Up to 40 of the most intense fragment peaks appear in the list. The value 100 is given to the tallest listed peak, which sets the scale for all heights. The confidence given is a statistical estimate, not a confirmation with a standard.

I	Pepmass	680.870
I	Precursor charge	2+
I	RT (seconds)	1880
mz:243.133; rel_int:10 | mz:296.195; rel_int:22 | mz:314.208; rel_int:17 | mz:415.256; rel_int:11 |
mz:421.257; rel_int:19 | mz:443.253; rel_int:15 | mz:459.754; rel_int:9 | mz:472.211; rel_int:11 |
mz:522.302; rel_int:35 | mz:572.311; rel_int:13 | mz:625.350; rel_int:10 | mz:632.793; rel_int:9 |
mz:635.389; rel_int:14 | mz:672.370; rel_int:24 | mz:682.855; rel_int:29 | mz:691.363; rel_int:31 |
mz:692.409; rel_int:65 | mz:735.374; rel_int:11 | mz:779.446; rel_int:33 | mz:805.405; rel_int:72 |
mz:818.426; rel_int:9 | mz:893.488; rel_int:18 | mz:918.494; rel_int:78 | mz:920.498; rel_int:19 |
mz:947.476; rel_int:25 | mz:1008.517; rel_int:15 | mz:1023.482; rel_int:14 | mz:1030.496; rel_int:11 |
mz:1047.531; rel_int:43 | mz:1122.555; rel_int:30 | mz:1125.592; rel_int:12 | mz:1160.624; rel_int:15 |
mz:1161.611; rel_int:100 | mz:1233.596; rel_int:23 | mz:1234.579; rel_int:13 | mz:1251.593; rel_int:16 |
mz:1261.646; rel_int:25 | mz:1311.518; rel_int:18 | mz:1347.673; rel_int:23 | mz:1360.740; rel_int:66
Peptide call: VTLELNNSTIEK (confidence 0.99)
Formula: C58H101N15O22
Share of listed intensity explained: 40%
Marked peaks:
296.20 b3-H2O
314.21 b3
415.26 a4
443.25 b4
459.75 y8^2
691.36 y6
805.41 y7
918.49 y8
1030.50 y9-NH3
1047.53 y9
1160.62 y10
1261.65 y11
1360.74 prec

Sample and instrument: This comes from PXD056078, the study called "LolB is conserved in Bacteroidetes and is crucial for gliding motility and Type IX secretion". Sample origin: Flavobacterium johnsoniae. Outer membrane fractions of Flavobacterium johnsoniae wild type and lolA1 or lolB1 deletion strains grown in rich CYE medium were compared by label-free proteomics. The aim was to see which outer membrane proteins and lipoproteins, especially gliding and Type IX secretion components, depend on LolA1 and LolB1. Proteolysis: trypsin. Note that the instrument was timsTOF Pro.